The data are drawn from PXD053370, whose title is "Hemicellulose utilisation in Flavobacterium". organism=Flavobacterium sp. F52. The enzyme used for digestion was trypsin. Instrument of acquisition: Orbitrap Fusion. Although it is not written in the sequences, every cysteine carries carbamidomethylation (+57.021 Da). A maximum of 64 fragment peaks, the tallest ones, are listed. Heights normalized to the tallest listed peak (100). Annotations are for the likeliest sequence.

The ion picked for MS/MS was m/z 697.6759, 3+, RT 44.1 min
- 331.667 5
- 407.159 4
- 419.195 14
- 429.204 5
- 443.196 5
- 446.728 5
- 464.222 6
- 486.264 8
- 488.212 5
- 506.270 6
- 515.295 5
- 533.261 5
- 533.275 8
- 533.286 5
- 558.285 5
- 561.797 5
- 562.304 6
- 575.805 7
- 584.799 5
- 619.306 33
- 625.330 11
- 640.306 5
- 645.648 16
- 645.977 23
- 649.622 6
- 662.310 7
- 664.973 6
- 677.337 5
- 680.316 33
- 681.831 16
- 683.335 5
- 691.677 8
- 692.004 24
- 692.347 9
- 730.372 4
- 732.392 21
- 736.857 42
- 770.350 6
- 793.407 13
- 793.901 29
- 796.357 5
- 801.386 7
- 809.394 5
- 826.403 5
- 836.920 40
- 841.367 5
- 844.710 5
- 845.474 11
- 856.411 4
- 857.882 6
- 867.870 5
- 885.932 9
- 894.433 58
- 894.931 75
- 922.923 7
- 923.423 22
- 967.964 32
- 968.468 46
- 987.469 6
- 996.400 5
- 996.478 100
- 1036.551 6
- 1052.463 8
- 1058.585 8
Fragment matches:
| m/z | ion |
|---|---|
| 533.28 | y4 |
| 662.31 | y5 +E |
| 331.67 | y5²⁺ |
| 809.39 | y6 +F |
| 923.42 | y8 +GG |
| 1052.46 | y9 +E |
| 680.32 | y12²⁺ +GHL |
| 736.86 | y13²⁺ +I |
| 793.41 | y14²⁺ +I |
| 836.92 | y15²⁺ +S |
| 894.43 | y16²⁺ +D |
| 967.96 | y17²⁺ +F |
| 645.65 | y17³⁺ |
| 996.48 | y18²⁺ +G |
| 419.20 | b4 |
| 619.31 | b6 +SI |
| 732.39 | b7 +I |
| 584.80 | b11²⁺ |
| 885.93 | y16-NH3²⁺ |
| 987.47 | y18-H2O²⁺ |
| 488.21 | b5-H2O |
| 575.81 | b11-H2O²⁺ |
| 691.68 | precursor-H2O³⁺ |
| 692.00 | precursor-NH3³⁺ |
| 407.16 | internal GFDS |
| 645.98 | y17³⁺+i |
| 894.93 | y16²⁺+i |
| 968.47 | y17²⁺+i |
Plausible peptides:
- VGFDSIIGHLEGGFEAWEK	99%
Formula: C97H139N23O29
Error: -2.4 ppm
Backbone bonds with an ion: 12 of 18
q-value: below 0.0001
Neutral mass: 2090.006 Da